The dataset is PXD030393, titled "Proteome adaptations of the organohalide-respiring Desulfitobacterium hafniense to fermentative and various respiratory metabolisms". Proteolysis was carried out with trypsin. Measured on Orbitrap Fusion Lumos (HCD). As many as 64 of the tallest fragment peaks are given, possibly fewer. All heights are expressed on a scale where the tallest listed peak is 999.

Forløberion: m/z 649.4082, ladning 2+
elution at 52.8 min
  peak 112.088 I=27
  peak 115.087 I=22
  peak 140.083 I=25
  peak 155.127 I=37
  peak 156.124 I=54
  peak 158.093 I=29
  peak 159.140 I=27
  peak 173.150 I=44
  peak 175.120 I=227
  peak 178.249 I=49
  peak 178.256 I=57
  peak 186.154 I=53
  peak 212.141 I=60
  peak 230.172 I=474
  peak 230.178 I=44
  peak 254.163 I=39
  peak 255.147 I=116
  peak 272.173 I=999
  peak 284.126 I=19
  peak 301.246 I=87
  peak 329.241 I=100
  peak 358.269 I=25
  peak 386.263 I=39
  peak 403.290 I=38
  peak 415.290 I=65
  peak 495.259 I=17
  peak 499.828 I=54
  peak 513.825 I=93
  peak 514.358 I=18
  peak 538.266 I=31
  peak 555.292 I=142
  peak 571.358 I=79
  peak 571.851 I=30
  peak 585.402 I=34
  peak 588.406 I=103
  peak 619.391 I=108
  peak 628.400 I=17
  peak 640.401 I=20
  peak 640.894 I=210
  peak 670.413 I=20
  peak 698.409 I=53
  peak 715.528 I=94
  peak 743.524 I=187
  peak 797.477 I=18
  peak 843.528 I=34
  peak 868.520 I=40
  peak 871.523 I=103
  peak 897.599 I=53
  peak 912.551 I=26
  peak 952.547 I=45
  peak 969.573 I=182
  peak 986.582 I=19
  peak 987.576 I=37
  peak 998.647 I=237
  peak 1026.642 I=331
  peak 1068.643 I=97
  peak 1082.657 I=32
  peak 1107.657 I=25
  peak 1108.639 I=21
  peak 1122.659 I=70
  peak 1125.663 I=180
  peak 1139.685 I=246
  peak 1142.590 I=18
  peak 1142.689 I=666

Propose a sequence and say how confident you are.
[+229.1629]-VGK[+229.1629]PGEPR (99%)

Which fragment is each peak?
112.09 R-NH3 immonium, 158.09 y_1-NH3, 175.12 y_1, 230.17 intact tag, 254.16 y_2-H2O, 255.15 y_2-NH3, 272.17 y_2, 284.13 PGE internal, 301.25 a_1, 329.24 b_1, 358.27 a_2, 386.26 b_2, 415.29 GK[+229.1629] internal, 513.83 b_6++, 538.27 y_5-NH3, 555.29 y_5, 640.40 prec-H2O++, 640.89 prec-NH3++, 715.53 a_3, 743.52 b_3, 897.60 b_5, 912.55 y_6, 952.55 y_7-NH3, 969.57 y_7, 998.65 a_6, 1026.64 b_6

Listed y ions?
y1, y2, y5, y6 and y7.

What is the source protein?
Nitrate reductase (napA, B8G227), residues 709 to 716.